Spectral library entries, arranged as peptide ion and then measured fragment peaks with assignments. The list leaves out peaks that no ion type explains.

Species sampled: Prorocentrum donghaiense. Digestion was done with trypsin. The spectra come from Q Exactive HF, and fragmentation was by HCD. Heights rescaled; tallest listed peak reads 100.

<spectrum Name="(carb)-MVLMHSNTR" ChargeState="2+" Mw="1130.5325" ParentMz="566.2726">
<mz_values>104.053 110.071 147.058 175.053 175.119 274.121 477.240 614.301 745.336 858.423</mz_values>
<intensity_values>26 36 25 100 41 63 34 54 49 38</intensity_values>
<ion>"M immonium" "H immonium" "a1" "b1" "y1" "b2" "y4" "y5" "y6" "y7"</ion>
</spectrum>
Assignment confidence: probable, 85%

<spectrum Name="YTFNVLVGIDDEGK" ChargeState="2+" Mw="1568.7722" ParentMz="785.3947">
<mz_values>120.081 129.102 130.086 136.075 147.113 204.134 237.123 247.107 262.118 265.117 270.181 315.167 333.178 361.186 448.200 563.225 676.316 733.334 832.406 945.490 1044.554</mz_values>
<intensity_values>100 37 18 53 27 14 27 24 24 16 23 11 12 13 19 19 6 55 31 34 6</intensity_values>
<ion>"F immonium" "y1-H2O" "y1-NH3" "Y immonium" "y1" "y2" "a2" "b2-H2O" "int FN" "b2" "int LVG" "y3-H2O" "y3" "int FNV" "y4" "y5" "y6" "y7" "y8" "y9" "y10"</ion>
</spectrum>
Assignment confidence: secure, 99%